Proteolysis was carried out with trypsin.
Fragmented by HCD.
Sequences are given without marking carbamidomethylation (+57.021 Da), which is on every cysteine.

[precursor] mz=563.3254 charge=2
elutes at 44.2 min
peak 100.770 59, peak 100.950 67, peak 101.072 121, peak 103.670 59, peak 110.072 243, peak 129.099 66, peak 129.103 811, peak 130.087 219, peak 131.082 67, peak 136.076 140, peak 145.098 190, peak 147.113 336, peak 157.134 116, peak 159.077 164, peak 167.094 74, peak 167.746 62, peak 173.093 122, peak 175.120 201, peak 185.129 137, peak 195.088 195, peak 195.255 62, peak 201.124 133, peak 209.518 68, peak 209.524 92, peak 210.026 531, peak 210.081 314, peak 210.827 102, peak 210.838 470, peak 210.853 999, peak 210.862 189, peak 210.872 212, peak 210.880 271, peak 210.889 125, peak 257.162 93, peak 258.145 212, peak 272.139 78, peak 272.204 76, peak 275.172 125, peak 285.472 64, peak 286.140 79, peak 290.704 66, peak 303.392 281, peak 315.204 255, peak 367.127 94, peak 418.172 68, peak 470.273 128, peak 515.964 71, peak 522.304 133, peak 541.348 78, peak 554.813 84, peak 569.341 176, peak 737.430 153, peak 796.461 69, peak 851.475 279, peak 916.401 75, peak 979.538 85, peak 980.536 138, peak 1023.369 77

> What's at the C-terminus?
That is lysine (K).

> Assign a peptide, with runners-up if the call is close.
1. LAERVPANQK [99%]

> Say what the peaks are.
{"y1-H2O": 129.103, "y1": 147.113, "b8": 851.475, "y1-NH3": 130.087, "y2-NH3": 258.145, "b5": 569.341, "b7": 737.430, "b2": 185.129, "b4": 470.273, "y2": 275.172, "immonium Q": 101.072, "a2": 157.134, "y2-H2O": 257.162, "b9": 979.538, "precursor-NH3++": 554.813, "a5": 541.348}

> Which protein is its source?
ATP synthase subunit d, mitochondrial (ATPsynD, Q24251), residues 16 to 25.

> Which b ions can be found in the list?
b2, b4, b5, b7, b8 and b9.

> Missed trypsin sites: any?
n = 1; after R4.

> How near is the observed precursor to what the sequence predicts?
The theoretical m/z is 563.3224, which gives an error of +5.4 ppm.